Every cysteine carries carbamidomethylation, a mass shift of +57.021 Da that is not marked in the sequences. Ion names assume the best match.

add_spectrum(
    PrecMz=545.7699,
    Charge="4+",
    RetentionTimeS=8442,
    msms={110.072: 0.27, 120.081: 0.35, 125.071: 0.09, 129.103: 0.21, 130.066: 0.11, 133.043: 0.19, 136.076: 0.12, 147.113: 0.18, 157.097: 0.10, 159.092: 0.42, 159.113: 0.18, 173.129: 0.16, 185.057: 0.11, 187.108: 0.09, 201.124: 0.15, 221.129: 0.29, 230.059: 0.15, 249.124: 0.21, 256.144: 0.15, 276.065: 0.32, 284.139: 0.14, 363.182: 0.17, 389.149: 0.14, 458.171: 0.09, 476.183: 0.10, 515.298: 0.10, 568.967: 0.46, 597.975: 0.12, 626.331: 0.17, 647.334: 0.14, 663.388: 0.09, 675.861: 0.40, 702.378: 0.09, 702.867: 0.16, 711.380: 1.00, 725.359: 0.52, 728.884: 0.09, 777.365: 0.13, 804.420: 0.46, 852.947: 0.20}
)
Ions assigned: 147.113 is y1, 626.331 is y10++, 675.861 is y11++, 711.380 is y12++, 804.420 is y13++, 852.947 is y14++, 568.967 is y14+++, 597.975 is y15+++, 276.065 is b2, 389.149 is b3, 476.183 is b4, 129.103 is y1-H2O, 702.378 is y12-H2O++, 702.867 is y12-NH3++, 458.171 is b4-H2O, 133.043 is a1, 159.113 is VS-CO internal, 173.129 is LS-CO internal, 187.108 is VS internal, 201.124 is LS internal, 256.144 is PW-CO internal, 284.139 is PW internal, 120.081 is Imm-F, 159.092 is Imm-W
Top candidate: CDLSPWAVSRDQIDRFSK (90%)
Modifications: only the fixed ones
Theoretical neutral mass: 2179.0480 Da
Cleavages seen: 8 of 17
Precursor neutral mass: 2179.050 Da
Stretches of unproven order: C1-D2, S9-S17

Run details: Biological source: Homo sapiens. Conditions of this sample: method: Q Exactive, LC-MS/MS. Digestion of the proteins employed trypsin. These are HCD spectra.